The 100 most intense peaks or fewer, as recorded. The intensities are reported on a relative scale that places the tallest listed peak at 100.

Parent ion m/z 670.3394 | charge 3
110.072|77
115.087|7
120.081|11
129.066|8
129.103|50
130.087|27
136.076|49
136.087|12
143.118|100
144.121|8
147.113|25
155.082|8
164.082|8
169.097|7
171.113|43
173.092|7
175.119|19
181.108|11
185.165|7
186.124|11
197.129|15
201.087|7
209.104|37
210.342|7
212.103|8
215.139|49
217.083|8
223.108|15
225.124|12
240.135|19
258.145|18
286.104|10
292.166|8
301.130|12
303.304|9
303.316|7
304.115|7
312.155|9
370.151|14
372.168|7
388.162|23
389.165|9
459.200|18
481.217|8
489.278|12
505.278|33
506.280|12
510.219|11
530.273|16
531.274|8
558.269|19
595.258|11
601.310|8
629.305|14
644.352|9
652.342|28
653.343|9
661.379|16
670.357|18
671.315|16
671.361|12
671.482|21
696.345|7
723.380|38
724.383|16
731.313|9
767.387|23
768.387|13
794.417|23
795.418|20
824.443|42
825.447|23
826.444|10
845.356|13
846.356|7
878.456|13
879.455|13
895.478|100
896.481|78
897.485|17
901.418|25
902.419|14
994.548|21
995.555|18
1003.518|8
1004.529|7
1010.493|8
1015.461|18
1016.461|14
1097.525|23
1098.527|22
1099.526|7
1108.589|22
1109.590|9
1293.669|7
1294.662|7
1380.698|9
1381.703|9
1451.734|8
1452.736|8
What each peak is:
110.072 H immonium
120.081 F immonium
129.103 y1-18
130.087 y1-17
136.076 Y immonium
143.118 a2
144.121 a2+i
147.113 y1
155.082 int. PG
171.113 b2
181.108 int. HA-28
209.104 int. HA
212.103 int. PGG
240.135 b3-18
258.145 b3
301.130 int. YH
370.151 int. SYH-18
372.168 int. YHA
388.162 int. SYH
389.165 int. SYH+i
459.200 int. SYHA
505.278 y5
506.280 y5+i
530.273 a5
531.274 a5+i
558.269 b5
601.310 a6
629.305 b6
644.352 y6-17
661.379 y6
824.443 y7
825.447 y7+i
826.444 y7+2i
878.456 y8-17
879.455 y8-17+i
895.478 y8
896.481 y8+i
897.485 y8+2i
901.418 b9
902.419 b9+i
994.548 y9
995.555 y9+i
1015.461 b10
1016.461 b10+i
1108.589 y10
1109.590 y10+i
1293.669 y12
1294.662 y12+i
1380.698 y13
1381.703 y13+i
1451.734 y14
1452.736 y14+i
Sequence: AVSYHASGQNVAYRPGGFK - 0.99
Mods: none; Formula: C90H133N27O26; Calculated monoisotopic mass: 2007.9915 Da; Error: +2.4 ppm; Cleavages seen: 12 of 18; Protein's organism: Mus musculus; Precursor neutral mass: 2007.996 Da; Residues whose order the peaks leave open: A1-V2, Y4-H5, G8-Q9, P15-F18

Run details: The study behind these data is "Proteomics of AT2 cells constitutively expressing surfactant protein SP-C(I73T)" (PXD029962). Source organism: Mus musculus. Sample conditions: strain: C57BL/6J; material: isolated lung alveolar type 2 cells; genotype: Sftpc I73T knock-in with Emc3 deletion in AT2 cells (I73T/CreERT;Emc3 flox/flox). Proteolysis: trypsin. Peptides were fragmented with HCD and the spectra were recorded on Q Exactive HF.